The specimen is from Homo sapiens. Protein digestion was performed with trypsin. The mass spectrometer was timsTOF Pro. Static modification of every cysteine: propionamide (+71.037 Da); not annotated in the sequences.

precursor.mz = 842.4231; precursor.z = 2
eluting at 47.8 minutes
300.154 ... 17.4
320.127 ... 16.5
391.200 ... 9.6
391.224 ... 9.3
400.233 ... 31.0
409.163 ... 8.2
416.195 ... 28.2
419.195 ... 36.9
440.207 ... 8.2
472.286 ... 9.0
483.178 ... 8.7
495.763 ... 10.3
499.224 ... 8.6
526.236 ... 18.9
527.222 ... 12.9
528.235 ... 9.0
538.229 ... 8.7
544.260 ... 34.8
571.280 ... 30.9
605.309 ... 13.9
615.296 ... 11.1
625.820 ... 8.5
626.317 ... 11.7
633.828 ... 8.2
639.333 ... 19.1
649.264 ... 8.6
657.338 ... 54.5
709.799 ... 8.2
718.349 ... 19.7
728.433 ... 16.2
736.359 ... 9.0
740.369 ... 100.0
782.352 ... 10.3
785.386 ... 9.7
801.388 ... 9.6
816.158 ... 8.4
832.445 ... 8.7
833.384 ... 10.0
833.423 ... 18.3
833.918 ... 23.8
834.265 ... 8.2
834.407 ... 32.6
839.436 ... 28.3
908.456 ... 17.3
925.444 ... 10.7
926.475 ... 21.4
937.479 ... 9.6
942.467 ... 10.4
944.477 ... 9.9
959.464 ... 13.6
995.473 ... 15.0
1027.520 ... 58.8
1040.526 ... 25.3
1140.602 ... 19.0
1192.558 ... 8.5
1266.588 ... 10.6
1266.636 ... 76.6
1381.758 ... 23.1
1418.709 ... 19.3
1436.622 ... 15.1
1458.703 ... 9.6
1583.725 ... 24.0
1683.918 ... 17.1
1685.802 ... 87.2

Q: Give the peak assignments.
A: 400.233 y3 +PQR | 740.369 y7 | 839.436 y8 +V | 1027.520 y10 +ST | 1140.602 y11 +L | 1381.758 y13 +LQ | 416.195 b3 +QCL | 544.260 b4 +Q | 657.338 b5 +L | 944.477 b8 +STV | 625.820 y12-H2O++ | 626.317 y12-NH3++ | 526.236 b4-H2O | 527.222 b4-NH3 | 639.333 b5-H2O | 926.475 b8-H2O | 1266.636 b12-H2O | 833.423 prec-H2O++ | 833.918 prec-NH3++

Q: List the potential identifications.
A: QCLQLSTVPGADPQR [high, 99%]

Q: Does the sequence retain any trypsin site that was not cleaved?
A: There are none.